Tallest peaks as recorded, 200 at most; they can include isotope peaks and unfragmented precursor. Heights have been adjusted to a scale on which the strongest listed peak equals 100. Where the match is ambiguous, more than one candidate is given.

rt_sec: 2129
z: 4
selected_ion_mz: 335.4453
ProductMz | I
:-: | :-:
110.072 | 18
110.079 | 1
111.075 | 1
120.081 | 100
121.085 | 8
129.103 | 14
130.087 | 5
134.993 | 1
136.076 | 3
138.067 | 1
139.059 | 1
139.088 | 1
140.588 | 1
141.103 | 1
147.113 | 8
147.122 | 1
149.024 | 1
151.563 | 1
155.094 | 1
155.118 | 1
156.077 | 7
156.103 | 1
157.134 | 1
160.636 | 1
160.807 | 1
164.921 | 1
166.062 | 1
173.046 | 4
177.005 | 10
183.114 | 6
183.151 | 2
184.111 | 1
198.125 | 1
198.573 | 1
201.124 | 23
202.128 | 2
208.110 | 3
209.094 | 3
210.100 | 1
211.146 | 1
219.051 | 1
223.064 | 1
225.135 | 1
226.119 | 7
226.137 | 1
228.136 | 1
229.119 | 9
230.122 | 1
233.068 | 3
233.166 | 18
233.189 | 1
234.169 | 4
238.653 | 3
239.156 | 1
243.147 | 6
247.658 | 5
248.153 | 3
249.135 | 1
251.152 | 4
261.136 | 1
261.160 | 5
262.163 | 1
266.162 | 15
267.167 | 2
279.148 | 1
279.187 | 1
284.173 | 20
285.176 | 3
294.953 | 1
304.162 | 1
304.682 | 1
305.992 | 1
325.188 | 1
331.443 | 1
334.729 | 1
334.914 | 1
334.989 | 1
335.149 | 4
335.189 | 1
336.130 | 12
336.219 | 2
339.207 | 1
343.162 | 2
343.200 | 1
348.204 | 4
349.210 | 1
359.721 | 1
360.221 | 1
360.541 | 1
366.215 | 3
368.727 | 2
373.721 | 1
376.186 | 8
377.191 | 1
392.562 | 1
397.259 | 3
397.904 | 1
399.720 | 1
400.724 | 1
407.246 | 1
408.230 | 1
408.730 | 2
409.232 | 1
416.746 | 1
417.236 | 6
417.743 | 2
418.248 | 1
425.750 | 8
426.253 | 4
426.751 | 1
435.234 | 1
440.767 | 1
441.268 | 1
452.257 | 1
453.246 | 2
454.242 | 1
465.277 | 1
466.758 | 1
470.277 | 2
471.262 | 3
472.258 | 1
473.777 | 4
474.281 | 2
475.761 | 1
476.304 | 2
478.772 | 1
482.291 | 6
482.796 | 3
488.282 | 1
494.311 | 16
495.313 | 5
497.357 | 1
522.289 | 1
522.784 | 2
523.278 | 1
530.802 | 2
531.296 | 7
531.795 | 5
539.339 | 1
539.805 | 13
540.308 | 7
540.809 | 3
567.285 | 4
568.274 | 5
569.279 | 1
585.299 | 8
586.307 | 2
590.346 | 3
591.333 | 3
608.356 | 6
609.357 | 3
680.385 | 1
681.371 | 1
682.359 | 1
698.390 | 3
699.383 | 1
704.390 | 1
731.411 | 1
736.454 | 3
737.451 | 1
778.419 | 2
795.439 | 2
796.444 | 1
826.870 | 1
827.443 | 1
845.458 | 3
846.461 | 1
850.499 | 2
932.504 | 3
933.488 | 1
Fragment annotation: 147.113 y1, 284.173 y2, 397.259 y3, 494.311 y4, 247.658 y4++, 608.356 y5, 304.682 y5++, 736.454 y6, 368.727 y6++, 850.499 y7, 425.750 y7++, 482.291 y8++, 539.805 y9++, 397.904 y10+++, 261.160 b2, 376.186 b3, 731.411 b6, 366.215 b6++, 845.458 b7, 129.103 y1-H2O, 130.087 y1-NH3, 266.162 y2-H2O, 591.333 y5-NH3, 417.236 y7-NH3++, 473.777 y8-NH3++, 530.802 y9-H2O++, 531.296 y9-NH3++, 243.147 b2-H2O, 471.262 b4-H2O, 585.299 b5-H2O, 827.443 b7-H2O, 233.166 a2, 183.151 int PI-CO, 201.124 int LD-CO, 211.146 int PI, 228.136 int LN, 229.119 int LD, 251.152 int IH, 325.188 int NPI, 343.162 int DLN, 348.204 int PIH, 454.242 int NKNP, 470.277 int LNKN, 110.072 immonium H, 120.081 immonium F, 111.075 immonium H M+1, 121.085 immonium F M+1, 202.128 int LD-CO M+1, 230.122 int LD M+1, 234.169 a2 M+1, 262.163 b2 M+1, 267.167 y2-H2O M+1, 285.176 y2 M+1, 349.210 int PIH M+1, 377.191 b3 M+1, 426.253 y7++ M+1, 426.751 y7++ M+2, 474.281 y8-NH3++ M+1, 482.796 y8++ M+1, 495.313 y4 M+1, 531.795 y9-NH3++ M+1, 540.308 y9++ M+1, 540.809 y9++ M+2, 586.307 b5-H2O M+1, 609.357 y5 M+1, 737.451 y6 M+1, 846.461 b7 M+1
Putative peptide: FLDLNKNPIHK (0.99)
Mods: none | Chemical formula: C62H99N17O16 | Calculated mass: 1337.7456 Da | Backbone bonds with an ion: 10 of 10 | Protein: Leucine-rich repeat neuronal protein 1 (LRRN1, Q6UXK5) | Location: 267-277 | Taxon: Homo sapiens | Neutral mass: 1337.752 Da

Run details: Organism of origin: Homo sapiens. Cleavage enzyme: trypsin. Fragment ions were generated by HCD.